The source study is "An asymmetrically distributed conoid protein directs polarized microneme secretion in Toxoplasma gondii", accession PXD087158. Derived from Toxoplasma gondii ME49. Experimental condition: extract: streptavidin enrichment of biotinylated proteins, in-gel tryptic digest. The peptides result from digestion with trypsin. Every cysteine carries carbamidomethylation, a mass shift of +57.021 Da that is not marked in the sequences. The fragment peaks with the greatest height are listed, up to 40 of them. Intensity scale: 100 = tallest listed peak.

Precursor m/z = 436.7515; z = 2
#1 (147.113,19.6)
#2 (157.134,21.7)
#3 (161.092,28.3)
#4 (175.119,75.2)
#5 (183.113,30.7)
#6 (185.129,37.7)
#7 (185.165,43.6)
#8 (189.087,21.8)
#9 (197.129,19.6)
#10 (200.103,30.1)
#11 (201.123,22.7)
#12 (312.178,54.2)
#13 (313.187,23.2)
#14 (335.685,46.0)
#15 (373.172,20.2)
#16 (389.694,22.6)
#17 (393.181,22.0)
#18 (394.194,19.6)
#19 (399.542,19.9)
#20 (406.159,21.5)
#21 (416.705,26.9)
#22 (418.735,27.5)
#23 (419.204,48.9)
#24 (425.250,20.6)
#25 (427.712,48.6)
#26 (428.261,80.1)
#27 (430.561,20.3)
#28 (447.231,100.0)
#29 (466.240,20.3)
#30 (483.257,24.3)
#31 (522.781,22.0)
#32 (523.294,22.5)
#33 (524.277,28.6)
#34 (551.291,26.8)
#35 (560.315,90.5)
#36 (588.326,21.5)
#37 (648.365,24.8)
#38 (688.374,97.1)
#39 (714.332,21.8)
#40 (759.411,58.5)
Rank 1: LAQLNASR, secure
Modified residues: none
Molecular formula: C36H65N13O12
Error: +1.0 ppm
Intensity explained: 38%
Bond coverage: 5 of 7
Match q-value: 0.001
Organism: Toxoplasma gondii
Neutral mass: 871.488 Da
Labelled peaks: a2 = 157.134, y1 = 175.119, b2 = 185.129, b3 = 313.187, y6-18(2+) = 335.685, y4 = 447.231, y5 = 560.315, y6 = 688.374, y7 = 759.411